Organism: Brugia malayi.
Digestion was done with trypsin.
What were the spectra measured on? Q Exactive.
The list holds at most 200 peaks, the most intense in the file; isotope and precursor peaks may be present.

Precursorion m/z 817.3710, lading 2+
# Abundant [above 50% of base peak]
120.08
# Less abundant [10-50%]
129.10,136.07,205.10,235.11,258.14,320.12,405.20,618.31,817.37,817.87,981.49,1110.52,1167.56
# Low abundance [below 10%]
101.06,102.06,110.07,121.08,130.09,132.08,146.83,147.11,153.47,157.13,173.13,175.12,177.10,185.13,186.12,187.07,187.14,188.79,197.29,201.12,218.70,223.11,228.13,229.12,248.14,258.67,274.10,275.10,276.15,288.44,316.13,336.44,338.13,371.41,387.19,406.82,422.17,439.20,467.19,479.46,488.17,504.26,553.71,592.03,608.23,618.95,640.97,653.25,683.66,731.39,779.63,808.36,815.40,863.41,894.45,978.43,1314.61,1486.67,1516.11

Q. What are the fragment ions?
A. y1 +K 147.11, y2 +E 276.15, y3 +E 405.20, y4 +V 504.26, y5 +N 618.31, y6 +L 731.39, y7 +Y 894.45, y8 +S 981.49, y9 +E 1110.52, y10 +G 1167.56, y11 +F 1314.61, y13 +GD 1486.67, b2 +FG 205.10, b3 +D 320.12, b4 +F 467.19, b6 +GE 653.25, y1-H2O 129.10, y1-NH3 130.09, y2-H2O 258.14, y3-H2O 387.19, a2 177.10, a4 439.20, parent-H2O(2+) 808.36, parent(2+) 817.37, internal GE 187.07, internal VE-CO 201.12, internal LN 228.13, internal VE 229.12, internal GES 274.10, imm(E) 102.06, imm(F) 120.08, imm(Y) 136.07, imm(F) isotope 121.08, parent(2+) isotope 817.87

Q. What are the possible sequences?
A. FGDFGESYLNVEEK, near certain